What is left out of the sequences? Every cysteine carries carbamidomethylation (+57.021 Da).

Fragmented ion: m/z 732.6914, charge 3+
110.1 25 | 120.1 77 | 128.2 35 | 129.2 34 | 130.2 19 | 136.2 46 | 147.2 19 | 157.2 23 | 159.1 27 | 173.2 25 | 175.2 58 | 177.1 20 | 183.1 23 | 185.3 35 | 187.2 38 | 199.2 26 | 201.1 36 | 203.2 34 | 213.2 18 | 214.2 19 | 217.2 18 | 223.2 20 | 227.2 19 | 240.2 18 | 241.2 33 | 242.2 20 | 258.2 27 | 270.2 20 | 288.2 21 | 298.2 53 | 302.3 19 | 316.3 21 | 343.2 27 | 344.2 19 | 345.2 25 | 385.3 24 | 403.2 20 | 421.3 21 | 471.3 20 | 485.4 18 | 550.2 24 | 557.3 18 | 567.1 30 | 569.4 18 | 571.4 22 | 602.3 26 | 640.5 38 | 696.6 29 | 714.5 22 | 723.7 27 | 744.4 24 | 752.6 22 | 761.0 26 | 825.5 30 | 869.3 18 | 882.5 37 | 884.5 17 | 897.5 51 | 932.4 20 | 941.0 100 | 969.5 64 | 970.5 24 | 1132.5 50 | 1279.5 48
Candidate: DSLSGSEQIFYSGFKEFVR
P(correct): 99%
Calculated mass: 2195.0535 Da | Error: -0.5 ppm | Matched intensity: 51% | Bond coverage: 13 of 18 | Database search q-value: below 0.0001 | Order taken from the database: D1-S2, S6-E7, Q8-I9, F14-K15, F17-V18
What each peak is:
F immonium: 120.1
Y immonium: 136.2
y1-H2O: 157.2
y1: 175.2
b2: 203.2
a3: 288.2
b3-H2O: 298.2
b3: 316.3
b4-H2O: 385.3
b4: 403.2
y3: 421.3
y8^2+: 485.4
y4: 550.2
y9^2+: 567.1
y10^2+: 640.5
y12^2+: 761.0
y6: 825.5
y14^2+: 869.3
y7: 882.5
y15^2+: 897.5
y16^2+: 941.0
y8: 969.5
y8 isotope: 970.5
y9: 1132.5
y10: 1279.5

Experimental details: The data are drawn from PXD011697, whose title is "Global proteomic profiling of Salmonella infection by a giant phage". The biological material was derived from Salmonella phage SPN3US. Conditions of this sample: material: cells; medium: M9CA medium with glucose. Peptides were generated by digestion with trypsin. Spectra from Orbitrap Fusion Lumos. The fragment scans are low resolution (about ±0.5 m/z).